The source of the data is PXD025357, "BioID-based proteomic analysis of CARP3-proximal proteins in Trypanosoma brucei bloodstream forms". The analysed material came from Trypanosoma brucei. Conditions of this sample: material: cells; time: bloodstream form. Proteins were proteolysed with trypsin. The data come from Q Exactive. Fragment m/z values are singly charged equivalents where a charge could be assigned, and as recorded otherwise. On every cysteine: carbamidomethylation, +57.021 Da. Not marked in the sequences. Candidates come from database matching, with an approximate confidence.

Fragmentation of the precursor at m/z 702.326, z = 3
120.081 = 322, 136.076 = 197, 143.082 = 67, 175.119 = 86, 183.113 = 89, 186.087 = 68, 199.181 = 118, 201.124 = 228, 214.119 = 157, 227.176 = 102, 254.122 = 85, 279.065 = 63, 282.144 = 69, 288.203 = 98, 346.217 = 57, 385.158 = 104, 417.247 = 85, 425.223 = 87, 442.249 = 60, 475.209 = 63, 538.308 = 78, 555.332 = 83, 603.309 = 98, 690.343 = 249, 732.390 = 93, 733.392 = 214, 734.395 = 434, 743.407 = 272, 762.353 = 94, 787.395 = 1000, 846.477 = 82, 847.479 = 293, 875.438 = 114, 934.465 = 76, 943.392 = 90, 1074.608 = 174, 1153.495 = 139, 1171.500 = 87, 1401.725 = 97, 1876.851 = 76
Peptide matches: {"EVAAGHTNIM(+31.99)DFPSADEIR": "40%"}
Peak labels:
- 787.395: y7
- 120.081: imm(F)
- 690.343: y6
- 201.124: a2
- 1153.495: b11-H2O
- 875.438: b9-H2O
- 603.309: y5
- 288.203: y2
- 762.353: b8-H2O
- 1171.500: b11
- 175.119: y1
- 417.247: y3
- 934.465: y8
- 1876.851: y17
- 282.144: b3-H2O
- 143.082: int(AA)
- 279.065: int(M(+31.99)D)